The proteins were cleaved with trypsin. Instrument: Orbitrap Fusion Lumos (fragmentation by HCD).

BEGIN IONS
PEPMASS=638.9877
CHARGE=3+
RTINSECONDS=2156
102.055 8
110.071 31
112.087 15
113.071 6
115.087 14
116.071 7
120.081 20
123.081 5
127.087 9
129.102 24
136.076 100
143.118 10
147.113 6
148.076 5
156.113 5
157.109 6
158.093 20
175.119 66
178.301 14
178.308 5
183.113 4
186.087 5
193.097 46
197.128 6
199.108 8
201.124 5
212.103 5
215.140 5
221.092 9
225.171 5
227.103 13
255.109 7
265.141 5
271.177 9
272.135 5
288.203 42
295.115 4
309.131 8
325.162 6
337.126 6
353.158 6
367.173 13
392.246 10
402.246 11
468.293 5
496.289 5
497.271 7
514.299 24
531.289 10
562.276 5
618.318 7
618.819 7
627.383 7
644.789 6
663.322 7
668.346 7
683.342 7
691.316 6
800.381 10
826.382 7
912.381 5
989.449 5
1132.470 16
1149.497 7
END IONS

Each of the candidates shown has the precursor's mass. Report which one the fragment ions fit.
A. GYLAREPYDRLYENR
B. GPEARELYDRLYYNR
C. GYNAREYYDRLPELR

C
The matched b and y ions number 2 for A, 1 for B and 11 for C.

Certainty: 0.99
What each peak is:
- 102.055: E immonium
- 112.087: R-NH3 immonium
- 136.076: Y immonium
- 157.109: y1-H2O
- 158.093: y1-NH3
- 175.119: y1
- 186.087: NA internal
- 193.097: a2
- 199.108: PE-CO internal
- 221.092: b2
- 227.103: PE internal
- 271.177: y2-NH3
- 272.135: DR internal
- 288.203: y2
- 392.246: y6(2+)
- 496.289: y4-H2O
- 497.271: y4-NH3
- 514.299: y4
- 531.289: y8(2+)
- 562.276: b5
- 627.383: y5
- 644.789: b10(2+)
- 663.322: a6
- 691.316: b6
- 1132.470: b9